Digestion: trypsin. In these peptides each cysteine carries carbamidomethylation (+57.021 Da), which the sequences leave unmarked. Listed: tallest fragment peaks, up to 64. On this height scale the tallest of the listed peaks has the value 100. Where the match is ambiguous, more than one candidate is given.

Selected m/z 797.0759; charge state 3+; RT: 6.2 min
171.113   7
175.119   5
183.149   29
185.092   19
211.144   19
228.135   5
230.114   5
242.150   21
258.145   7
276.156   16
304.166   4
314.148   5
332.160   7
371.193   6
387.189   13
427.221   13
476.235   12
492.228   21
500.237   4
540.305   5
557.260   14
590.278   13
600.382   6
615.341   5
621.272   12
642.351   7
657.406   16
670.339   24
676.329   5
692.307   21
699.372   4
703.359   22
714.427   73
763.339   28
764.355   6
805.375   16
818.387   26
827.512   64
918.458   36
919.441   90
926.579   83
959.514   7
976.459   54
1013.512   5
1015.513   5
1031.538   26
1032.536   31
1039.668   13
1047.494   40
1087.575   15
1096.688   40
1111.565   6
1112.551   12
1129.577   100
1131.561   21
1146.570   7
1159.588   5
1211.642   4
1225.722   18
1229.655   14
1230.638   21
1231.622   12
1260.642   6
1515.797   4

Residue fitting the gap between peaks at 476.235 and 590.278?
The gap comes to 114.043. The residue that fits is asparagine (N), residue mass 114.043.

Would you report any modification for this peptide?
Yes, namely deamidation on N15.

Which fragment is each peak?
| m/z | ion |
|---|---|
| 276.156 | y(2) +EK |
| 476.235 | y(4) +AE |
| 590.278 | y(5) +N |
| 703.359 | y(6) +L |
| 818.387 | y(7) +N[+0.9840] |
| 919.441 | y(8) +T |
| 1032.536 | y(9) +L |
| 1129.577 | y(10) +P |
| 1230.638 | y(11) +T |
| 185.092 | b(2) +SP |
| 332.160 | b(3) +F |
| 676.329 | b(6) +SKE |
| 805.375 | b(7) +E |
| 918.458 | b(8) +I |
| 1031.538 | b(9) +L |
| 1159.588 | b(10) +Q |
| 1260.642 | b(11) +T |
| 258.145 | y(2)-H2O |
| 387.189 | y(3)-H2O |
| 1015.513 | y(9)-NH3 |
| 1111.565 | y(10)-H2O |
| 1112.551 | y(10)-NH3 |
| 314.148 | b(3)-H2O |
| 670.339 | b(12)-H2O++ |
| 304.166 | a(3) |
| 183.149 | PL-CO internal |
| 211.144 | PL internal |
| 228.135 | LN internal |
| 230.114 | QT internal |
| 242.150 | LQ internal |
| 427.221 | PLTN[+0.9840] internal |
| 540.305 | PLTN[+0.9840]L internal |
| 1231.622 | y(11) isotope |

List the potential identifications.
1. SPFSKEEILQTPLTN[+0.9840]LNAEEK 99%

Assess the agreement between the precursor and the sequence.
The calculated m/z equals 797.0760; accordingly, the error equals -0.1 ppm.